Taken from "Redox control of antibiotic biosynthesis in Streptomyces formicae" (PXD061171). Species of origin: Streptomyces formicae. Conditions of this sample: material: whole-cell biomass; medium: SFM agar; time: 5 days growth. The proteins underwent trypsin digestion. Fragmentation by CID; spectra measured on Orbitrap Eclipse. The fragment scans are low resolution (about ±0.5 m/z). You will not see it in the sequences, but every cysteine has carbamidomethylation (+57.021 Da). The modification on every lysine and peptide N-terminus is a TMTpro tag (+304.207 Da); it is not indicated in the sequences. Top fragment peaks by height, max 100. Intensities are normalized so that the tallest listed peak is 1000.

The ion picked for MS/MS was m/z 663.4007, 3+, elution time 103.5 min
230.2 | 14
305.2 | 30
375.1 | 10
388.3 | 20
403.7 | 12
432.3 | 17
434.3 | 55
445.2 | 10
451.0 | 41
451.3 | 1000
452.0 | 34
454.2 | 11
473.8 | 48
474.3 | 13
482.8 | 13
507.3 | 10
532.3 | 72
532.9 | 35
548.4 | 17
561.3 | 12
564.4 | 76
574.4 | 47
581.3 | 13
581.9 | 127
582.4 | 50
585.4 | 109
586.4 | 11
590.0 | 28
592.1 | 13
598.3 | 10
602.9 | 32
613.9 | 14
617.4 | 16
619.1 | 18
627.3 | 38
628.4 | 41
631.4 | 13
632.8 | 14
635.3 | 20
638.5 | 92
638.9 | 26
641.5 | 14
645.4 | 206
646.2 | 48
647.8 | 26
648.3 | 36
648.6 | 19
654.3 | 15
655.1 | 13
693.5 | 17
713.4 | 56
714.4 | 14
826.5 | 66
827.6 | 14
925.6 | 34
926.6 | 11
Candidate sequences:
#1 FAGLLTGVVIQPLAER (90%)
Modified residues: only the fixed ones | Elemental formula: C86[13C]7H155N21[15N]2O24 | Share of listed intensity explained: 20% | From protein: Protein acetyltransferase (KY5_7217, A0A291QLA6) | Location: 755-770 | Residues whose order the peaks leave open: F1-L4, L5-V8, P12-R16
Matched peaks: [(581.9, "b9(2+)"), (585.4, "y5"), (586.4, "y5 iso1"), (638.5, "b10(2+)"), (648.3, "y12(2+)"), (713.4, "y6"), (714.4, "y6 iso1"), (826.5, "y7"), (827.6, "y7 iso1"), (925.6, "y8"), (926.6, "y8 iso1")]